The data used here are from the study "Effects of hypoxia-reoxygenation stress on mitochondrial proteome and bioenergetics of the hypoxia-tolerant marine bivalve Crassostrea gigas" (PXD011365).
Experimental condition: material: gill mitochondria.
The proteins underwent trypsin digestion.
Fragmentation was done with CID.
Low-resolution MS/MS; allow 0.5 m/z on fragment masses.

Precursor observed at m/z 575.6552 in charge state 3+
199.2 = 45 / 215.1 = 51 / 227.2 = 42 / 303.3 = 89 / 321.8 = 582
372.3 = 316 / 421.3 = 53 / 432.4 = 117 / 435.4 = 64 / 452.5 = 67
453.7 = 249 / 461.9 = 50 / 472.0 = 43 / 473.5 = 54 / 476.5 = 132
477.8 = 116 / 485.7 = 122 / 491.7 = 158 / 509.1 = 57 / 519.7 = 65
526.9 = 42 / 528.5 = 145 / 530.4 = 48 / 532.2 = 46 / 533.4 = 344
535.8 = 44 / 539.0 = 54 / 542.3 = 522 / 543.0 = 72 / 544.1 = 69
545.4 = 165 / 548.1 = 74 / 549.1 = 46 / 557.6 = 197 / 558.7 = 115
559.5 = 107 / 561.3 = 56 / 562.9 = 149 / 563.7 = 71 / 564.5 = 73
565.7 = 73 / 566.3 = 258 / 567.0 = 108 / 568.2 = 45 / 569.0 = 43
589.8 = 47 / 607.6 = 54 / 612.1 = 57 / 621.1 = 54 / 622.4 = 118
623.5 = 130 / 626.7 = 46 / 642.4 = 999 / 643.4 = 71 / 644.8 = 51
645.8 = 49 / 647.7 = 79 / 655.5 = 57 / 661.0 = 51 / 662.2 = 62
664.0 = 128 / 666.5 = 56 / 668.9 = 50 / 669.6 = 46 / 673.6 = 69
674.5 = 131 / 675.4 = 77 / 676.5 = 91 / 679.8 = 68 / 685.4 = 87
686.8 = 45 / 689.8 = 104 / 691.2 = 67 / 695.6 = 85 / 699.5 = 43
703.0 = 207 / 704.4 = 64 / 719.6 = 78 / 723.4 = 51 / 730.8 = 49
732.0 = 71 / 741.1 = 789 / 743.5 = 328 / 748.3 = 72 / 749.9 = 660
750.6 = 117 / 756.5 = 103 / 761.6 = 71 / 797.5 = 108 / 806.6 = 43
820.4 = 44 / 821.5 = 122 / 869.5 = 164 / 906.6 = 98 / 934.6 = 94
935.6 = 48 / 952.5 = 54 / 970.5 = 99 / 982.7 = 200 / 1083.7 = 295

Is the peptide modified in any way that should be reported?
No, nothing to report.

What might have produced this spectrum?
IIEERDLLTPLEQR 0.99

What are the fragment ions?
227.2	b2+
303.3	y2+
372.3	y6++
432.4	y3+
435.4	b7++
476.5	y8-H2O++
485.7	y8++
533.4	b9-H2O++
542.3	b9++
545.4	y4+
623.5	b5-H2O+
642.4	y5+
643.4	y5+ M+1
676.5	y11-H2O++
685.4	y11++
703.0	b12-H2O++
741.1	y12-H2O++
743.5	y6+
749.9	y12++
756.5	b6+
806.6	y13++
869.5	b7+
982.7	b8+
1083.7	b9+